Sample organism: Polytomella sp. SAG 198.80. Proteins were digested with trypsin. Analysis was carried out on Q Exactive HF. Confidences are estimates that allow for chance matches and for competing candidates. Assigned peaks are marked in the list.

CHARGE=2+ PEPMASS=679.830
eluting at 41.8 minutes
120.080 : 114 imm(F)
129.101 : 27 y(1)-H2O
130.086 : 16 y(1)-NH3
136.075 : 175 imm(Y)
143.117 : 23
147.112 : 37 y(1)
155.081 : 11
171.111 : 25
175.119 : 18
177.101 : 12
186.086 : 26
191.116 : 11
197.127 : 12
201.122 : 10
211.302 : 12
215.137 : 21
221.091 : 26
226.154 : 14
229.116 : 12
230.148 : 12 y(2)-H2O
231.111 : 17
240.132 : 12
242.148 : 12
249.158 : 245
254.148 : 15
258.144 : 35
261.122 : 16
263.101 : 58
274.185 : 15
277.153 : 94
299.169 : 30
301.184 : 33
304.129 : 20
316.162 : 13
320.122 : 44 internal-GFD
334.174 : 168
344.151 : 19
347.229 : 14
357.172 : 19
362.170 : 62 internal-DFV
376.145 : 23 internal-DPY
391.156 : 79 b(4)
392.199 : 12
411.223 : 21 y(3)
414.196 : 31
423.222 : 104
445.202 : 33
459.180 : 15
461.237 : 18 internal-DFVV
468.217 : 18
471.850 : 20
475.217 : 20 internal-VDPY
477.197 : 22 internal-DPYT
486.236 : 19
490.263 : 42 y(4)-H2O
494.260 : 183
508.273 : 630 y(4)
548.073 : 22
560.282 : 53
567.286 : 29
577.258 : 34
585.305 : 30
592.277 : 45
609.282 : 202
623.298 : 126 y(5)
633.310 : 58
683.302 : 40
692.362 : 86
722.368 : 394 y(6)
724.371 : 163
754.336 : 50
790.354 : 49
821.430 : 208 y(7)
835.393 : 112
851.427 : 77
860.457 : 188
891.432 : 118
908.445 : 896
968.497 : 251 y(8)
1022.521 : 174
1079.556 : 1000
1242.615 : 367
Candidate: AGFDFVVDPYTK
Assignment confidence: 99%
Theoretical neutral mass: 1357.6554 Da
Share of listed intensity explained: 30%
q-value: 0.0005
Protein: Uncharacterized protein (PPAR00522_LOCUS1152, A0A7S0UJV7)
Stretches of unproven order: A1-D4, Y10-T11